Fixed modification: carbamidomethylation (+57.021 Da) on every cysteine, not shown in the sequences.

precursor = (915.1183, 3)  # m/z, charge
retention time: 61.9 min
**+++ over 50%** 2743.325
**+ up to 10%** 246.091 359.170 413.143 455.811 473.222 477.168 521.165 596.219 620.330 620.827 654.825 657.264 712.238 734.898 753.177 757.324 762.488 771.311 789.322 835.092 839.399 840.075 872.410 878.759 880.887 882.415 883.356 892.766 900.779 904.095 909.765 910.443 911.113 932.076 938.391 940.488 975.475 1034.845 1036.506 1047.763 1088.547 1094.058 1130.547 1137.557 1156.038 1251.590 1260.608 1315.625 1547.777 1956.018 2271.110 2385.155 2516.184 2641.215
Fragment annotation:
359.170	b3
473.222	b4
620.330	y11(2+)
620.827	y11(2+) 13C
657.264	b6-17
771.311	b7-18
789.322	b7
839.399	y22(3+)
872.410	b15-17(2+)
1315.625	y23(2+)
2271.110	y20
2385.155	y21
2516.184	y22
2743.325	precursor
Best match: INMNSNDPNLYEVQKGDTLYSISK, good
Theoretical neutral mass: 2742.3171 Da; Intensity explained: 65%; Cleavages seen: 6 of 23; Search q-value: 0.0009; Source protein: Peptidoglycan hydrolase (SAMN05444388_11381, A0A1M5UBY8); Residues: 246-269; Measured neutral mass: 2742.333 Da; Residues whose order the peaks leave open: S5-D7, P8-V13, Q14-K24

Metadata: organism=Flavobacterium johnsoniae. The peptides result from digestion with trypsin. The instrument in this experiment was timsTOF Pro.